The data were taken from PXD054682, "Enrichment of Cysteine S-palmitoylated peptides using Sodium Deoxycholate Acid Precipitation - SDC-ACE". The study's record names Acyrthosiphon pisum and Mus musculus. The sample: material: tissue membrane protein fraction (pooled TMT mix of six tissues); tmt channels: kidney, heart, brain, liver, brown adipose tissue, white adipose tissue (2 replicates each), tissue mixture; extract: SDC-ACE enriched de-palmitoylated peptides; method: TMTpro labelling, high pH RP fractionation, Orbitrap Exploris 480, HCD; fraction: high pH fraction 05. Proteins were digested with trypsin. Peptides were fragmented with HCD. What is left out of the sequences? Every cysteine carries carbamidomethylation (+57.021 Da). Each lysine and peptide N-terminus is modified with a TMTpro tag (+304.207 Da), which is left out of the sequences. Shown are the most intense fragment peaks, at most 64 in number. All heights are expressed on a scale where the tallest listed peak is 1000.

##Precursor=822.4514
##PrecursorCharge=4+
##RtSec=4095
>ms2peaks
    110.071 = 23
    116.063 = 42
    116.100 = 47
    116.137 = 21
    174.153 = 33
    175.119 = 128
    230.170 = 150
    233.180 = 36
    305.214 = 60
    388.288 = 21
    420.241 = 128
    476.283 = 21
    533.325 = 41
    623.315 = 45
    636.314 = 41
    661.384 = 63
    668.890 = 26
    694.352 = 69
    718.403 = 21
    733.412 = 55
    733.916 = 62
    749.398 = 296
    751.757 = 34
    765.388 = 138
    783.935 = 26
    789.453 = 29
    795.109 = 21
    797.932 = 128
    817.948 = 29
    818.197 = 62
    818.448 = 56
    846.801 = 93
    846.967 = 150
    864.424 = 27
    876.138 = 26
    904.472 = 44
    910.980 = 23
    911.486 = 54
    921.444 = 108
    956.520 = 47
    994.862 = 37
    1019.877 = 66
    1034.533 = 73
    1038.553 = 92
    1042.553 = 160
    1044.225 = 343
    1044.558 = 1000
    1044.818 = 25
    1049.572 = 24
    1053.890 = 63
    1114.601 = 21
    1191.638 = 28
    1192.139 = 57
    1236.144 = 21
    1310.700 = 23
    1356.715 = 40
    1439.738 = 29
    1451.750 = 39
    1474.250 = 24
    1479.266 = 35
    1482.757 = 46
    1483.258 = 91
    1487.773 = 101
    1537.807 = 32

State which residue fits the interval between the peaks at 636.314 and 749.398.
Subtraction gives 113.084, which matches the residue mass of leucine or isoleucine (L/I) (113.084).

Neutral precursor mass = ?
Computed: 3285.776 Da. Method: (m/z − 1.00728) × 4.

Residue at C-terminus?
That is arginine (R).

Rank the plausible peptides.
- DLQGGEKEEPEKLGDICTSLR: 99%

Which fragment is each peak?
y1 175.119
intact tag 305.214
b1 420.241
y4 476.283
b2 533.325
y5 636.314
b3 661.384
b7++ 668.890
b4 718.403
b8++ 733.412
y10++ 733.916
y6 749.398
b12+++ 751.757
b13+++ 789.453
y15+++ 795.109
b9++ 797.932
p-H2O++++ 817.948
p-NH3++++ 818.197
p-NH3++++ 13C 818.448
b15+++ 846.801
y12++ 846.967
y7 864.424
y18+++ 876.138
b6 904.472
b11++ 910.980
y13++ 911.486
y8 921.444
y20+++ 956.520
y9 1034.533